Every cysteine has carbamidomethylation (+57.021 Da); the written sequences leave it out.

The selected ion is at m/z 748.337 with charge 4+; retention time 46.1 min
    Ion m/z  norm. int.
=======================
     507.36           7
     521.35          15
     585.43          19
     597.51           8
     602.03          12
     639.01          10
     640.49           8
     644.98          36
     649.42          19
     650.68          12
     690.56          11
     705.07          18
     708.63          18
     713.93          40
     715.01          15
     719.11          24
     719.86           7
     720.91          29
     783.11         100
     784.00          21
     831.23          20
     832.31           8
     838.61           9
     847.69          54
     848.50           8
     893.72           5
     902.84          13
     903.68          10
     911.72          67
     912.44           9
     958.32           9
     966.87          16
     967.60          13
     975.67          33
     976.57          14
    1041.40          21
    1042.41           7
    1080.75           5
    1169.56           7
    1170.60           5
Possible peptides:
1) SCHGNCDPIQQEAGGGETVVTFEDRAR | high
Elemental formula: C120H188N40O46S2 | Monoisotopic mass: 2989.3043 Da | Explained intensity: 66% | Bonds covered: 8 of 26 | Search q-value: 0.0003 | Protein's organism: Mus musculus | Neutral mass: 2989.319 Da
Fragment matches: 597.51 = y10++, 690.56 = y12++, 719.11 = y13++, 783.11 = y15++, 847.69 = y16++, 911.72 = y17++, 975.67 = y18++, 1080.75 = y20++, 720.91 = y20+++, 831.23 = b7, 1041.40 = b9, 521.35 = b9++, 1169.56 = b10, 585.43 = b10++, 649.42 = b11++, 713.93 = b12++, 838.61 = y16-H2O++, 832.31 = b7 M+1, 1042.41 = b9 M+1, 1170.60 = b10 M+1

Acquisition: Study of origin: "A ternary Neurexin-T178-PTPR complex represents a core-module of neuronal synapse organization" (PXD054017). Species in the dataset: Mus musculus and Rattus norvegicus. The sample: material: brain membrane fraction; treatment: affinity purification with anti-CAC1E; method: Orbitrap Elite, CID top10. Proteins were digested with trypsin. Fragmentation technique: CID. Expect fragment mass errors of up to 0.5 m/z.